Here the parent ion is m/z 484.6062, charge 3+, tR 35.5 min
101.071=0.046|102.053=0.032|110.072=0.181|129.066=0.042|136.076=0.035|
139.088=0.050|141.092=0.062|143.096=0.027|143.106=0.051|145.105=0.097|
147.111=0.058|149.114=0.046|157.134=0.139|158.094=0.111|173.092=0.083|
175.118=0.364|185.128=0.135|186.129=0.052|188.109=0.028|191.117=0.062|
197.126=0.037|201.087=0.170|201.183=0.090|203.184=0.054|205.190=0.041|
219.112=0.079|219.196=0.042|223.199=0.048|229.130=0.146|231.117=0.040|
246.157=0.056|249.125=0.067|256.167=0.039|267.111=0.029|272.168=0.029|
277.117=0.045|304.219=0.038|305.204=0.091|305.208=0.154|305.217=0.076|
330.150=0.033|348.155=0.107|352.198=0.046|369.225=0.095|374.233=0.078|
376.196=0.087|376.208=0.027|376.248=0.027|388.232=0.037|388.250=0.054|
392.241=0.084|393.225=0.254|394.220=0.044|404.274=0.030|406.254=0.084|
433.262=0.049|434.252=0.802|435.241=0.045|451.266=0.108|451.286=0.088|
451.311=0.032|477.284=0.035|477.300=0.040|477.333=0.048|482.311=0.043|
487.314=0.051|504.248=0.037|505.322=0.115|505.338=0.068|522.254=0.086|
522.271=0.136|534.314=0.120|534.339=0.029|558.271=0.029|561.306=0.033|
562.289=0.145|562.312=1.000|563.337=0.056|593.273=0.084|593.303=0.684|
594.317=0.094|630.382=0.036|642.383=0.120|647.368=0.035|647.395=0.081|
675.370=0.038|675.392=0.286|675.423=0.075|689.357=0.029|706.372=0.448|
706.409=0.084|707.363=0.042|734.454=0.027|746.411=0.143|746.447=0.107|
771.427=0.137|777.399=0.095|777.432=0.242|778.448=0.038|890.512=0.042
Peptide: [+304.2054]-EQLAIAEFAR 99%
Chemical formula: C58[13C]7H106N17[15N]O19 | Mass error: -8.2 ppm | Bond coverage: 9 of 9 | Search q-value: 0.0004 | Protein match: T-complex protein 1 subunit alpha (TCP1, A0ABI7Z4U7) | Taxon: Felis catus | Order not fixed by the main ion series: none
What each peak is:
| m/z | ion |
|---|---|
| 101.071 | imm(Q) |
| 157.134 | internal LA-CO |
| 158.094 | y1-NH3+ |
| 173.092 | internal AE-CO |
| 175.118 | y1+ |
| 185.128 | internal LA |
| 191.117 | internal FA-CO |
| 201.087 | internal AE |
| 219.112 | internal FA |
| 229.130 | y2-NH3+ |
| 246.157 | y2+ |
| 249.125 | internal EF-CO |
| 256.167 | internal AIA |
| 277.117 | internal EF |
| 348.155 | internal AEF |
| 376.196 | y3-NH3+ |
| 393.225 | y3+ |
| 406.254 | a1+ |
| 434.252 | b1+ |
| 504.248 | y4-H2O+ |
| 522.271 | y4+ |
| 534.314 | a2+ |
| 562.312 | b2+ |
| 593.303 | y5+ |
| 647.395 | a3+ |
| 675.392 | b3+ |
| 689.357 | y6-NH3+ |
| 746.447 | b4+ |
| 777.432 | y7+ |
| 890.512 | y8+ |

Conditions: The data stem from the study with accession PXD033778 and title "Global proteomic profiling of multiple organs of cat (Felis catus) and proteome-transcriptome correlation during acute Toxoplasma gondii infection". The sample was sourced from Felis catus. Enzyme used for proteolysis: trypsin. Spectra were acquired on TripleTOF 5600.